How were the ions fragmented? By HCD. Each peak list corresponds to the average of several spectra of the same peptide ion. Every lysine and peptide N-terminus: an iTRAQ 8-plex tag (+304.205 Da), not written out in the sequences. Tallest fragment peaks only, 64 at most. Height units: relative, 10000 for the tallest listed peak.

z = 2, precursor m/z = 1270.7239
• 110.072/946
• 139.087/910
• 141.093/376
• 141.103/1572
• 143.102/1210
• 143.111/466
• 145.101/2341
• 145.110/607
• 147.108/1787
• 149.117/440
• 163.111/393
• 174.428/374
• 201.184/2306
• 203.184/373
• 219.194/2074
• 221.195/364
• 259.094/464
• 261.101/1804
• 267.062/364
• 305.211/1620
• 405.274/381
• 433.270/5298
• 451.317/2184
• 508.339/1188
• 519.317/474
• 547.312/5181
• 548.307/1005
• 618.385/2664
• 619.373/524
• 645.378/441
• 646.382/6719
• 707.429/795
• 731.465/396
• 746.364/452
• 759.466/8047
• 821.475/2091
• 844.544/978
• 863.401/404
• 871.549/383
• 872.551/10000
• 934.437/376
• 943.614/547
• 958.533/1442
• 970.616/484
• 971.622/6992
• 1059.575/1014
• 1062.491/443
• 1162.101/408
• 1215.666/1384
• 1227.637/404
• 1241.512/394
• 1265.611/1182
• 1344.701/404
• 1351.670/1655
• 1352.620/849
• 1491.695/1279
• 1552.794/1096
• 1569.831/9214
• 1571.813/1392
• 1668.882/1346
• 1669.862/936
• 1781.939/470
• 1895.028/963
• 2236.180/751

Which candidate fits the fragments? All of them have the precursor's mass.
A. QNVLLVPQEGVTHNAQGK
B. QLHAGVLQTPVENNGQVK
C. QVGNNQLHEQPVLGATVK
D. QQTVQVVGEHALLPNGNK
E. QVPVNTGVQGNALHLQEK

Final answer: A, QNVLLVPQEGVTHNAQGK. The b and y ions that match come to 18 for A, 2 for B, 2 for C, 2 for D and 4 for E.

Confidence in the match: 99%
Peak annotations: y1+ (451.32), y2+ (508.34), y4+ (707.43), y5+ (821.48), y6+ (958.53), y7+ (1059.58), y9+ (1215.67), y10+ (1344.70), y12+ (1569.83), y13+ (1668.88), y14+ (1781.94), y15+ (1895.03), b1+ (433.27), b2+ (547.31), b3+ (646.38), b4+ (759.47), b5+ (872.55), b6+ (971.62), y3-NH3+ (619.37), y12-NH3+ (1552.79), a1+ (405.27), a2+ (519.32), a3+ (618.39), a4+ (731.47), a5+ (844.54), a6+ (943.61), immonium H (110.07), whole tag (305.21), b2+ M+1 (548.31), y13+ M+1 (1669.86)